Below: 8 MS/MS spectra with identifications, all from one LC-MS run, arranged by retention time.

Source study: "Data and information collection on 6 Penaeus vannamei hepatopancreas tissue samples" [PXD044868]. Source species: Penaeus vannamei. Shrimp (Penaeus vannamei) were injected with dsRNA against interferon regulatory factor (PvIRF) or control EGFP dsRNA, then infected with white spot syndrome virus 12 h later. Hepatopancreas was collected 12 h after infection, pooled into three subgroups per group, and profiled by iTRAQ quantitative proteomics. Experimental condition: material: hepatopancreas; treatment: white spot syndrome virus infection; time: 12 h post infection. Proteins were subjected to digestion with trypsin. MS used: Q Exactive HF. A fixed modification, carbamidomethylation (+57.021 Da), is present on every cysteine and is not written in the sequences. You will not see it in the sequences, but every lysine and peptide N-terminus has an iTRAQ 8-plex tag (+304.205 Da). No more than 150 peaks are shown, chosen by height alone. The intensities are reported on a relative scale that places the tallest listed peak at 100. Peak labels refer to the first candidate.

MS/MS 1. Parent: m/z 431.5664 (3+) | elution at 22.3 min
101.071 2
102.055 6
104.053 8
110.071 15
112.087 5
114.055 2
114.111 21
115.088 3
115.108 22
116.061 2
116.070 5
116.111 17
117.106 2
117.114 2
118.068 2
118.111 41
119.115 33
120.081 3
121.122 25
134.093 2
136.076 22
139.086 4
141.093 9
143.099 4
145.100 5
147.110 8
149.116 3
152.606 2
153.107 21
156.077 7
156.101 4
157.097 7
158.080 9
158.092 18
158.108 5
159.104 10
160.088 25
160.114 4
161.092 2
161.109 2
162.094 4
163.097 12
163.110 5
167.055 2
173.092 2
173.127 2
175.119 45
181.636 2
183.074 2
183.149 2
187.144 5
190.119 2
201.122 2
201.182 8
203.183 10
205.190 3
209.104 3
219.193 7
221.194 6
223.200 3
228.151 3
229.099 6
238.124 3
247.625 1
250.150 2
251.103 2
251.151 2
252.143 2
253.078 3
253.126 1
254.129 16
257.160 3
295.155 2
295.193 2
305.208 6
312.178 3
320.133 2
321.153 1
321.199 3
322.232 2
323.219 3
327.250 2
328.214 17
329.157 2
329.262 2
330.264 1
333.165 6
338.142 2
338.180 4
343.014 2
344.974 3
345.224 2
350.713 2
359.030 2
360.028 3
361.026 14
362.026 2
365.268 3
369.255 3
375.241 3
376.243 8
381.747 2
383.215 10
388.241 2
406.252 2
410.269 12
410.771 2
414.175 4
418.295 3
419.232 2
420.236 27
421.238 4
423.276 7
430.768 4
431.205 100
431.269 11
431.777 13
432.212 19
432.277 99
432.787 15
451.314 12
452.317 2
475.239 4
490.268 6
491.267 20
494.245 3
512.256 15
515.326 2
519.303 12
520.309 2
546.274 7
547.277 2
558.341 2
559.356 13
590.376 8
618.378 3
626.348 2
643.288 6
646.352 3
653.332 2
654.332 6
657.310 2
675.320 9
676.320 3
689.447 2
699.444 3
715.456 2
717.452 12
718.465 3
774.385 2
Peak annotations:
mz,ion
175.12,y1
118.11,reporter ion
119.12,reporter ion
420.24,b1
121.12,reporter ion
115.11,reporter ion
136.08,Y immonium
114.11,reporter ion
158.09,y1-NH3
116.11,reporter ion
110.07,H immonium
519.30,b2
675.32,y5
590.38,a3
546.27,y4
102.06,E immonium
112.09,R-NH3 immonium
421.24,b1 M+1
338.18,y2
475.24,y3
676.32,y5 M+1
238.12,y3^2
618.38,b3
117.11,reporter ion
117.11,reporter ion
329.16,y5-H2O^2
520.31,b2 M+1
547.28,y4 M+1
338.14,internal-EAH
774.39,y6
320.13,internal-EAH-H2O
657.31,y5-H2O
321.15,y2-NH3
Top candidate: DVVEAHYR (99%)
Mods: only the fixed ones | Formula: C50[13C]7H89N16[15N]O17 | Backbone bonds with an ion: 7 of 7

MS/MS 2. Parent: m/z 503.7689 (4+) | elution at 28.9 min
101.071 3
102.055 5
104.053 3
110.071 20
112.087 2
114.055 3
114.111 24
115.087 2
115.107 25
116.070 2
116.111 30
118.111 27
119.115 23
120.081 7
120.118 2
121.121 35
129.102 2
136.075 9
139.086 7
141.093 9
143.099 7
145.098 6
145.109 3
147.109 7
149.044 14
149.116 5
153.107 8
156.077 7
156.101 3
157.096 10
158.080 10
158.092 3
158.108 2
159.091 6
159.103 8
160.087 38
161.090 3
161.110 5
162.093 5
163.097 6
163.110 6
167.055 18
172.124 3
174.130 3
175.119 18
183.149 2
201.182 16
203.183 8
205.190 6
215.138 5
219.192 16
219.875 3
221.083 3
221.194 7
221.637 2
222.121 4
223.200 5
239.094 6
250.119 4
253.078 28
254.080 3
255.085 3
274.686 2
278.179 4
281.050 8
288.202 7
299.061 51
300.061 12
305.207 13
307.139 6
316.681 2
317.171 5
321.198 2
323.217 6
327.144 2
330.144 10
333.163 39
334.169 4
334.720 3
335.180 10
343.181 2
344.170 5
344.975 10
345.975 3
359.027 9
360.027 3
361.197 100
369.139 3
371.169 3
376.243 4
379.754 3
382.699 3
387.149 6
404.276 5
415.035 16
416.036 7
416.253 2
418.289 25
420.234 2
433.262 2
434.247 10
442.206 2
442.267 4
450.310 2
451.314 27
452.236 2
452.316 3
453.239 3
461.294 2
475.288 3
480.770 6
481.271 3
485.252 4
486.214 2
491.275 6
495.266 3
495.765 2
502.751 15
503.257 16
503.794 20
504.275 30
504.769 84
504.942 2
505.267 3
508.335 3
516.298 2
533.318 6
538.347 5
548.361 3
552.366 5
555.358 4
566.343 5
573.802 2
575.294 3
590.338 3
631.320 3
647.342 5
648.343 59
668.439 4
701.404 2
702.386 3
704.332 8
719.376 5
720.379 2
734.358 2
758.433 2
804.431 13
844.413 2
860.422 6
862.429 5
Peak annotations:
mz,ion
121.12,reporter ion
116.11,reporter ion
451.31,y1
118.11,reporter ion
115.11,reporter ion
114.11,reporter ion
119.12,reporter ion
110.07,H immonium
305.21,cleaved tag
136.08,Y immonium
480.77,b5^2
566.34,y2
102.06,E immonium
442.27,b1
668.44,b3
278.18,b2^2
555.36,b2
452.32,y1 M+1
481.27,b5^2 M+1
631.32,b8^2
334.72,b3^2
221.64,b1^2
416.25,b4^2
516.30,b6^2
120.12,reporter ion
573.80,b7^2
Top candidate: HLIYEADDNADK (90%)
Mods: only the fixed ones | Formula: C74[13C]14H138N22[15N]2O29 | Backbone bonds with an ion: 10 of 11

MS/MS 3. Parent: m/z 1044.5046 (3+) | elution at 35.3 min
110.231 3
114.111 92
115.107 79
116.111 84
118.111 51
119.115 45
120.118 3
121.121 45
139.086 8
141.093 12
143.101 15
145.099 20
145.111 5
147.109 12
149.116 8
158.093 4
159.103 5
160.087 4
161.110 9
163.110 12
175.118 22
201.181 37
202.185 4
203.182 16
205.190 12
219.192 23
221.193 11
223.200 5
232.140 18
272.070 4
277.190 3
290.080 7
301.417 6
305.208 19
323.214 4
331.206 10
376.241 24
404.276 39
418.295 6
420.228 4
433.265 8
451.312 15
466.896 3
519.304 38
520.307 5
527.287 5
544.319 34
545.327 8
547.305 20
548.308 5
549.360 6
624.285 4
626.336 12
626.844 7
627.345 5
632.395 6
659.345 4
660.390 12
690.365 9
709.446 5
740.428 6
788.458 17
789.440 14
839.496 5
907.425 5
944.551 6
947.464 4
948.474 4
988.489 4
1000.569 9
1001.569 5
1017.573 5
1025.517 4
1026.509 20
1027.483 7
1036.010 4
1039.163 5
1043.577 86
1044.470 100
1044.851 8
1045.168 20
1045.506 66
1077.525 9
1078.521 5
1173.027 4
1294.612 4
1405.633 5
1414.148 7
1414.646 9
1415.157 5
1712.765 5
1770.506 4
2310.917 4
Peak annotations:
mz,ion
114.11,reporter ion
116.11,reporter ion
115.11,reporter ion
118.11,reporter ion
119.12,reporter ion
121.12,reporter ion
544.32,y5
376.24,b1
175.12,y1
547.31,b3
232.14,y2
788.46,b5
660.39,b4
626.34,y8^2
331.21,y3
1077.53,b7
545.33,y5 M+1
433.27,b2
548.31,b3 M+1
527.29,y5-NH3
1078.52,b7 M+1
948.47,b6
659.35,y6
158.09,y1-NH3
1294.61,b17^2
120.12,reporter ion
Top candidate: AGNLQCELETGQCDCKDNVVGR (99%)
Mods: only the fixed ones | Formula: C112[13C]14H211N39[15N]2O45S3 | Backbone bonds with an ion: 13 of 21

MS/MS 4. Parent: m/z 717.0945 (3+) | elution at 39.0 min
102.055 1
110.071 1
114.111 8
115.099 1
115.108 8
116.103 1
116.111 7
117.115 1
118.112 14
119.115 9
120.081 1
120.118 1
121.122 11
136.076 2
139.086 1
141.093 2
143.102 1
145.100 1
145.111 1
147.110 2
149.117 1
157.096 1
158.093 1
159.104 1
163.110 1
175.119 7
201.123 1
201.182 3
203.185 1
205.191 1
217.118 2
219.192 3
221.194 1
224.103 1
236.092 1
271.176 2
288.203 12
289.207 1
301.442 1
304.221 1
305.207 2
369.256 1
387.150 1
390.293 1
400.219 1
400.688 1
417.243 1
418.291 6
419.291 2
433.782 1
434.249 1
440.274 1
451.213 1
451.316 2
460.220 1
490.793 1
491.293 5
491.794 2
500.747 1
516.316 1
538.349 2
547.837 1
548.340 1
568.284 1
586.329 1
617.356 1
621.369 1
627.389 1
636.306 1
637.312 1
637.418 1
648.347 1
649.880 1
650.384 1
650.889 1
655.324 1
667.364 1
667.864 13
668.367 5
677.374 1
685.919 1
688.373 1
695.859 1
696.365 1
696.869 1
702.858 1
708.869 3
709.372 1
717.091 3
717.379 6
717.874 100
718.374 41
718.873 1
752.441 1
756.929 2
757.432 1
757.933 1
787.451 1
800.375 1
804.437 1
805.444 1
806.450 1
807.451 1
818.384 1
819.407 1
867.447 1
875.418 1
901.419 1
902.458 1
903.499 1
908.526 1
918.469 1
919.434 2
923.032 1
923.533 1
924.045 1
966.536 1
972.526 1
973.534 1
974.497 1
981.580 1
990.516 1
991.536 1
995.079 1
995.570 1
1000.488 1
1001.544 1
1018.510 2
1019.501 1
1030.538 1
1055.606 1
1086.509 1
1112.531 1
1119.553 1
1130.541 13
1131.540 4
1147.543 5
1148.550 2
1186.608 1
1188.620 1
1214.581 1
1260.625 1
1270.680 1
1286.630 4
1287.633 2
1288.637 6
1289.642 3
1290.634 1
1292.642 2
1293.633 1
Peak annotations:
mz,ion
118.11,reporter ion
121.12,reporter ion
119.12,reporter ion
115.11,reporter ion
114.11,reporter ion
116.11,reporter ion
491.29,b3^2
717.09,prec^3
756.93,b8^2
451.32,y1
491.79,b3^2 M+1
538.35,y2
649.88,b6^2
547.84,b4^2
757.43,b8^2 M+1
650.38,b6^2 M+1
637.42,y3
752.44,y4
120.12,reporter ion
621.37,b5^2
757.93,b8^2 M+2
369.26,b1^2
548.34,b4^2 M+1
433.78,b2^2
1055.61,y7
981.58,b3
116.10,reporter ion
908.53,y6
650.89,b6^2 M+2
102.06,E immonium
117.12,reporter ion
Top candidate: KEDIFGVDVSK (90%)
Mods: only the fixed ones | Formula: C76[13C]21H161N22[15N]3O28 | Backbone bonds with an ion: 10 of 10

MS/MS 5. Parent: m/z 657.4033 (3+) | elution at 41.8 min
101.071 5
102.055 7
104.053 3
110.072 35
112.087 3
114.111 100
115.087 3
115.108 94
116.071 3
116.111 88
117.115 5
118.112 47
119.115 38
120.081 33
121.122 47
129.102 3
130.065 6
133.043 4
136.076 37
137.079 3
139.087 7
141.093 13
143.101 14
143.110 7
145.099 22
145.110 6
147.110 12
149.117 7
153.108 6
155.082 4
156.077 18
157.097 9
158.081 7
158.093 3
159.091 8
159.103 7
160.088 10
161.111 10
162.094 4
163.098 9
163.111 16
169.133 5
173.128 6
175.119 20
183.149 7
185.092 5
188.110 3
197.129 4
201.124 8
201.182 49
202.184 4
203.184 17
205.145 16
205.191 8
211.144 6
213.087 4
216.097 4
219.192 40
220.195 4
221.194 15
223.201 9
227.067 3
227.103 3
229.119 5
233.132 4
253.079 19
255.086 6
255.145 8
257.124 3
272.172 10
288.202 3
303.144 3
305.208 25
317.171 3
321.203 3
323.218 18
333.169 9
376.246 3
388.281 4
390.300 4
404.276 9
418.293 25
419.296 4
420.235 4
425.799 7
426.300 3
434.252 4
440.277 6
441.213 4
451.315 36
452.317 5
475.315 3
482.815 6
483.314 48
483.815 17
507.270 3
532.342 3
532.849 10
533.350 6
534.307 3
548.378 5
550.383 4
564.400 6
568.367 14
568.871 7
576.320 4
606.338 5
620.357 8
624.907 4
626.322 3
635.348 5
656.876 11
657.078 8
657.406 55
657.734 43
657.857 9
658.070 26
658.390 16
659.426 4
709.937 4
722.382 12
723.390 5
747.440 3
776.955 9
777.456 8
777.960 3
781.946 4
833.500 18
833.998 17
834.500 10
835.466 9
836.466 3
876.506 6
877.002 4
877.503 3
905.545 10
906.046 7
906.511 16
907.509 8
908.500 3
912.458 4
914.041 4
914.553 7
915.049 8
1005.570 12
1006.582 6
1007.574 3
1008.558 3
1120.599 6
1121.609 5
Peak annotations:
mz,ion
114.11,reporter ion
115.11,reporter ion
116.11,reporter ion
483.31,b3^2
118.11,reporter ion
121.12,reporter ion
119.12,reporter ion
136.08,Y immonium
418.29,b1
175.12,y1
483.82,b3^2 M+1
906.51,y8
568.37,b5^2
722.38,y6
1005.57,y9
532.85,b4^2
272.17,y2
835.47,y7
776.96,y11^2
255.15,y2-NH3
777.46,y11^2 M+1
907.51,y8 M+1
425.80,b2^2
568.87,b5^2 M+1
1120.60,y10
533.35,b4^2 M+1
1006.58,y9 M+1
723.39,y6 M+1
635.35,y5
1121.61,y10 M+1
117.12,reporter ion
709.94,b8-H2O^2
659.43,b7-H2O^2
624.91,b6^2
419.30,b1 M+1
390.30,a1
534.31,y4
112.09,R-NH3 immonium
158.09,y1-NH3
836.47,y7 M+1
777.96,y11^2 M+2
137.08,Y immonium M+1
426.30,b2^2 M+1
Top candidate: IKDVAISTYVPR (99%)
Mods: only the fixed ones | Formula: C76[13C]14H152N22[15N]2O24 | Backbone bonds with an ion: 10 of 11

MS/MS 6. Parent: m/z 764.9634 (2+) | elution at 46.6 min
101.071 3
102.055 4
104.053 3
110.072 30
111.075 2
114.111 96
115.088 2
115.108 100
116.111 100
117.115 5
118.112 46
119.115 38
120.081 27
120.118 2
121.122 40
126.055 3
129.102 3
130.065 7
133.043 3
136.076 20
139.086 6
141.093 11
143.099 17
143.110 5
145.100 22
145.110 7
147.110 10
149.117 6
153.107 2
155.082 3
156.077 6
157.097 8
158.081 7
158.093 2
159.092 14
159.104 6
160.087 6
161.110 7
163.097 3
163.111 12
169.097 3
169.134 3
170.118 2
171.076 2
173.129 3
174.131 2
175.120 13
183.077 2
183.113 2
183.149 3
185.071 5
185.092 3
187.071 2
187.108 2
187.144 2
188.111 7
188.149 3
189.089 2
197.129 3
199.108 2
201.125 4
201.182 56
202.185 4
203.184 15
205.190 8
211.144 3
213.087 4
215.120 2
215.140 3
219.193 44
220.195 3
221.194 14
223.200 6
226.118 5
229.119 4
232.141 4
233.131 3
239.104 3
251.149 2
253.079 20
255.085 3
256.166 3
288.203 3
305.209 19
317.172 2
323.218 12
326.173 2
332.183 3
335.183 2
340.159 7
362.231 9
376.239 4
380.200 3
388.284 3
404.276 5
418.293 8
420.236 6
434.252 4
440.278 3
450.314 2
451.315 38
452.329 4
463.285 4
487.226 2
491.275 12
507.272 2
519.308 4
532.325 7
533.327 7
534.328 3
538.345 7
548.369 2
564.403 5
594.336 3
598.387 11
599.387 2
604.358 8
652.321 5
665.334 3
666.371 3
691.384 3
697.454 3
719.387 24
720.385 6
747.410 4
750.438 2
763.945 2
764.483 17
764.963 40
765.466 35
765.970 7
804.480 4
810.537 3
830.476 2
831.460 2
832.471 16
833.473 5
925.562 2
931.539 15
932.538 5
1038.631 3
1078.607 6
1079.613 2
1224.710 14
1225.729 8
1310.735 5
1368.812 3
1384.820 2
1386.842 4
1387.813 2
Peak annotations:
mz,ion
116.11,reporter ion
115.11,reporter ion
114.11,reporter ion
118.11,reporter ion
121.12,reporter ion
764.96,prec^2
119.12,reporter ion
451.32,y1
765.47,prec^2 M+1
719.39,b4
832.47,b5
931.54,b6
491.28,b2
598.39,y2
362.23,b1
604.36,b3
765.97,prec^2 M+2
1078.61,b7
720.39,b4 M+1
833.47,b5 M+1
932.54,b6 M+1
117.12,reporter ion
102.06,E immonium
463.29,y5^2
804.48,a5
810.54,y4
697.45,y3
925.56,y5
599.39,y2 M+1
120.12,reporter ion
1079.61,b7 M+1
Top candidate: GELDLVFK (99%)
Mods: only the fixed ones | Formula: C57[13C]14H117N15[15N]2O19 | Backbone bonds with an ion: 7 of 7

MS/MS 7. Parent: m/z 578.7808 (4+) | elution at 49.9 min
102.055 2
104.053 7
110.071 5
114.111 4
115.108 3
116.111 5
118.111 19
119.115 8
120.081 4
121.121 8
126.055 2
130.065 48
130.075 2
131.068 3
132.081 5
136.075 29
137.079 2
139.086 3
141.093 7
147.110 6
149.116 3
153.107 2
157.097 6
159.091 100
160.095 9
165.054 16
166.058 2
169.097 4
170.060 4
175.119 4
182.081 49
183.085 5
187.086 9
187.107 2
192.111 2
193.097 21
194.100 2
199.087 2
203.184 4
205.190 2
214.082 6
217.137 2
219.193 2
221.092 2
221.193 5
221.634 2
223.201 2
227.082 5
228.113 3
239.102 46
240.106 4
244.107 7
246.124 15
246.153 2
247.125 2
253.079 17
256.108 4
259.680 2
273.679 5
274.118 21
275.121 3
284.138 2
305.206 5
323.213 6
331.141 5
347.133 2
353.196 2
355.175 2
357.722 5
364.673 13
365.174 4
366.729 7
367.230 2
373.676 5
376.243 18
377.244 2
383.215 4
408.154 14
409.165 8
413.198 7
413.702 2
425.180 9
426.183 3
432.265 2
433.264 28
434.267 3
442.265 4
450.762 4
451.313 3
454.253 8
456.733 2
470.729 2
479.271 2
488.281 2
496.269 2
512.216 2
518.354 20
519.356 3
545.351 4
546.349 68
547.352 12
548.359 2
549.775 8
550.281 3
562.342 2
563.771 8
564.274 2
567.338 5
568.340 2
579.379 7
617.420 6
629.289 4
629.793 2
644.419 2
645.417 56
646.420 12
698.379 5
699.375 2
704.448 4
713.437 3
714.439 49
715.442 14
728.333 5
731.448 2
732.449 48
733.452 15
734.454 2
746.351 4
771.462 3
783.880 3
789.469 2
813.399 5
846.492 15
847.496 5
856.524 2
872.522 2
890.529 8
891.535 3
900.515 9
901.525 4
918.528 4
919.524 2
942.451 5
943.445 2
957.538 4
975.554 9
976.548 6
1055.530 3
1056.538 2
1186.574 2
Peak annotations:
mz,ion
159.09,W immonium
118.11,reporter ion
364.67,b4-H2O^2
160.10,W immonium M+1
563.77,b7^2
121.12,reporter ion
119.12,reporter ion
454.25,y4
413.20,b5-H2O^2
104.05,M immonium
813.40,y7
567.34,y5
110.07,H immonium
373.68,b4^2
698.38,y6
942.45,y8
116.11,reporter ion
728.33,b4-H2O
175.12,y1
383.22,y3
114.11,reporter ion
442.27,b1
365.17,b4-H2O^2 M+1
629.29,b8^2
746.35,b4
1055.53,y9
115.11,reporter ion
783.88,y13^2
470.73,b6^2
246.15,y2
568.34,y5 M+1
564.27,b7^2 M+1
629.79,b8^2 M+1
1186.57,y10
192.11,y3^2
102.06,E immonium
1056.54,y9 M+1
413.70,b5-H2O^2 M+1
Top candidate: HCGSPPWMLEDMLAHAR (99%)
Mods: only the fixed ones | Formula: C93[13C]7H154N29[15N]O27S3 | Backbone bonds with an ion: 13 of 16

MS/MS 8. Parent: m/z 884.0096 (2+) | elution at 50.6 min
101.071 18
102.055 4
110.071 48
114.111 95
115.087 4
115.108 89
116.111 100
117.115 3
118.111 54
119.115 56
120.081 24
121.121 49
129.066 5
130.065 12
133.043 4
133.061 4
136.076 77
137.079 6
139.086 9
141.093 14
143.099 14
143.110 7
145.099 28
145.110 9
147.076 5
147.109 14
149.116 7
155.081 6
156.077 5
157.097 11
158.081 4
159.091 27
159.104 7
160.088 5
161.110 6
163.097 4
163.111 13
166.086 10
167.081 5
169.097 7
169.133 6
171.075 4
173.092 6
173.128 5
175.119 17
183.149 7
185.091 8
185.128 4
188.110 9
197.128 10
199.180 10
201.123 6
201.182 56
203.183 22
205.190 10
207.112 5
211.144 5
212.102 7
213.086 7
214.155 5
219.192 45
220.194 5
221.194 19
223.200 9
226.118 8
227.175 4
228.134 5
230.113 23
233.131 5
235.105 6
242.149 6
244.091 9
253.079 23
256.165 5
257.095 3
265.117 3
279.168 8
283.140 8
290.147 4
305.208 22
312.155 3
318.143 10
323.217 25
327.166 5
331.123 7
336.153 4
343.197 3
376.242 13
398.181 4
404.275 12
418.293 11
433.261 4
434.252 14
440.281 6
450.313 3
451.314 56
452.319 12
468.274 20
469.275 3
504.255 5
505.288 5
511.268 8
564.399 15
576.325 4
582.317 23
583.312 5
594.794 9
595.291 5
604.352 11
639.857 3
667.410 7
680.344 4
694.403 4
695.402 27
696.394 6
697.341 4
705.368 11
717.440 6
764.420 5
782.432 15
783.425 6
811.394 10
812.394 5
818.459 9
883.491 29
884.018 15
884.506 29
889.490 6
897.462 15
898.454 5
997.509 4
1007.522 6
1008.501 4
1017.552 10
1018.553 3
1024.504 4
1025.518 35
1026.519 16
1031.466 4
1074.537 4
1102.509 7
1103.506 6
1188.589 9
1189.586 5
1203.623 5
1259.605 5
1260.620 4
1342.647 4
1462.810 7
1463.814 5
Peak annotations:
mz,ion
116.11,reporter ion
114.11,reporter ion
115.11,reporter ion
119.12,reporter ion
451.31,y1
118.11,reporter ion
121.12,reporter ion
159.09,W immonium
101.07,Q immonium
564.40,y2
434.25,b1
452.32,y1 M+1
705.37,b4
1017.55,b7
818.46,b5
889.49,b6
505.29,b2
1203.62,b8
102.06,E immonium
576.33,b3
117.12,reporter ion
1018.55,b7 M+1
Top candidate: EAAELAQWIK (90%)
Mods: only the fixed ones | Formula: C67[13C]14H131N19[15N]2O22 | Backbone bonds with an ion: 9 of 9